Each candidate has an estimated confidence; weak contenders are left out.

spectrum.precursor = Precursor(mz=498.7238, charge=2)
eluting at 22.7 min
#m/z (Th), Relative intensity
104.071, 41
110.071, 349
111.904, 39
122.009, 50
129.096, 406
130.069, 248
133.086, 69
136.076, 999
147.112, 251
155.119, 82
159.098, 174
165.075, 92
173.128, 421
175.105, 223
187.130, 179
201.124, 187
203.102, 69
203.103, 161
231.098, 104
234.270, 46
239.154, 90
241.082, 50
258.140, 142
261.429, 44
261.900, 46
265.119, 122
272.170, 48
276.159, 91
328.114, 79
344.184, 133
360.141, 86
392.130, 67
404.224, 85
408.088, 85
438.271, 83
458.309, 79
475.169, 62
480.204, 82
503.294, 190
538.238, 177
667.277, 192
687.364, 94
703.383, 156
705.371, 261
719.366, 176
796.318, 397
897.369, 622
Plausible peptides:
#1 VTEEC(mmts)LEK: 99%
Modified residues: methylthio (MMTS) blocking on C5; Formula: C40H69N9O16S2; Monoisotopic mass: 995.4304 Da; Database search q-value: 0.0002; Measured neutral mass: 995.433 Da
Fragment assignments: 147.112: y1+ | 173.128: a2+ | 201.124: b2+ | 258.140: y2-H2O+ | 276.159: y2+ | 360.141: internal TEE | 392.130: internal EC(mmts)L | 408.088: internal EEC(mmts) | 538.238: y4+ | 667.277: y5+ | 796.318: y6+ | 897.369: y7+

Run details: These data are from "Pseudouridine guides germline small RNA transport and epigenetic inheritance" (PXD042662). This one is from Arabidopsis thaliana. Conditions of this sample: extract: anti-GFP immunoprecipitation. The peptides result from digestion with trypsin. The peptides were measured on Orbitrap Exploris 480.